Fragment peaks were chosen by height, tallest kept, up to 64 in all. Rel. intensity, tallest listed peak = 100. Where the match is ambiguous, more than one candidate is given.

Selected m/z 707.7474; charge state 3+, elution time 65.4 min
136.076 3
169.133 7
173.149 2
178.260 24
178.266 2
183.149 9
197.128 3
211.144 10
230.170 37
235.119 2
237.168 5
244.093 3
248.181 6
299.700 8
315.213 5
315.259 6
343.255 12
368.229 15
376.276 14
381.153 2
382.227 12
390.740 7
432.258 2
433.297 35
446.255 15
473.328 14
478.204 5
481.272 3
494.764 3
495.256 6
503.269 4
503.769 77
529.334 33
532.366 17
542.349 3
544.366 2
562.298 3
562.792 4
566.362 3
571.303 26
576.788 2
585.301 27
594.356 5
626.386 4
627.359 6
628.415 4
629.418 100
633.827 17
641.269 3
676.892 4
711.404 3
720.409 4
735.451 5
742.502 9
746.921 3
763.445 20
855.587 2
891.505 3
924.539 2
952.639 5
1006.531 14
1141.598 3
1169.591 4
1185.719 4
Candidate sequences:
1. [TMT6plex]-IWPHQDYPLIPVGK[TMT6plex] [very high]
Elemental formula: C97[13C]8H159N21[15N]2O23
Calculated monoisotopic mass: 2120.2188 Da
Mass error: +0.7 ppm
Matched intensity: 76%
Bonds covered: 13 of 13
Organism: Cricetulus griseus
Labelled peaks: y1 = 376.276, y2 = 433.297, y3 = 532.366, y4 = 629.418, y4++ = 315.213, y5 = 742.502, y6 = 855.587, y7 = 952.639, b1 = 343.255, b2 = 529.334, b3 = 626.386, b4 = 763.445, b4++ = 382.227, b5 = 891.505, b5++ = 446.255, b6 = 1006.531, b6++ = 503.769, b7 = 1169.591, b7++ = 585.301, b8++ = 633.827, b6-H2O++ = 494.764, b6-NH3++ = 495.256, b7-NH3++ = 576.788, a1 = 315.259, a4 = 735.451, a7 = 1141.598, internal-PV-CO = 169.133, internal-PL-CO = 183.149, internal-PV = 197.128, internal-PL = 211.144, internal-PH = 235.119, internal-QD = 244.093, internal-HQD = 381.153, internal-PHQD = 478.204, internal-PHQDY = 641.269, imm Y = 136.076, tag ion = 230.170

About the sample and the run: The sample material stems from Cricetulus griseus. Conditions of this sample: tmt channels: CHO-K1-IgG cells, CHL-YN-IgG cells, lung tissue (triplicates); fraction: 23. Digest: trypsin. Note that the data were acquired on Orbitrap Fusion Lumos with HCD fragmentation.